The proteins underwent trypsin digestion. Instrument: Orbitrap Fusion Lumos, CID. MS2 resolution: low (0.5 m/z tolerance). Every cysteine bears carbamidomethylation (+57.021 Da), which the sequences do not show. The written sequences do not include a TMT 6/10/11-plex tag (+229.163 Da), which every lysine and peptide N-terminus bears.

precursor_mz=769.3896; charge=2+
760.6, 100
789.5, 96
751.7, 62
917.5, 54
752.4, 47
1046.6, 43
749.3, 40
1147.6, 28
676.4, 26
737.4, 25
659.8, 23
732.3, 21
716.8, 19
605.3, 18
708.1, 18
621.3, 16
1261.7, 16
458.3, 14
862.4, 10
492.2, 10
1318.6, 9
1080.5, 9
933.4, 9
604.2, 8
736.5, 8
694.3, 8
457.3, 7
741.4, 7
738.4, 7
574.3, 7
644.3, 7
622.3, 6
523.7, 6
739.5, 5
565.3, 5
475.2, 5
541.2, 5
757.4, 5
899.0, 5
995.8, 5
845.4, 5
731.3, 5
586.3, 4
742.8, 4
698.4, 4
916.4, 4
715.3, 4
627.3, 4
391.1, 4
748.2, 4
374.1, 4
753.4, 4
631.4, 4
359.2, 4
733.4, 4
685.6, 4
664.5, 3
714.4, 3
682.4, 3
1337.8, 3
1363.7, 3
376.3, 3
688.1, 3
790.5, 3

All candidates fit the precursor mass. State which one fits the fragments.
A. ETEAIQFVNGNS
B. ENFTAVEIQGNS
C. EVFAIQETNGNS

C
Matched b and y fragment ions: 5 for A, 3 for B and 17 for C.

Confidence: near certain
Explained peaks: {"y4": 391.1, "y5": 492.2, "y6": 621.3, "y7": 749.3, "y8": 862.4, "y9": 933.4, "y10": 1080.5, "b1": 359.2, "b2": 458.3, "b3": 605.3, "b4": 676.4, "b5": 789.5, "b6": 917.5, "b7": 1046.6, "b8": 1147.6, "b9": 1261.7, "b10": 1318.6, "y4-NH3": 374.1, "y5-NH3": 475.2, "y6-NH3": 604.2, "y7-H2O": 731.3, "y7-NH3": 732.3, "y8-NH3": 845.4, "y9-NH3": 916.4, "precursor-H2O^2": 760.6, "y6 iso1": 622.3, "y7-NH3 iso1": 733.4, "b5 iso1": 790.5}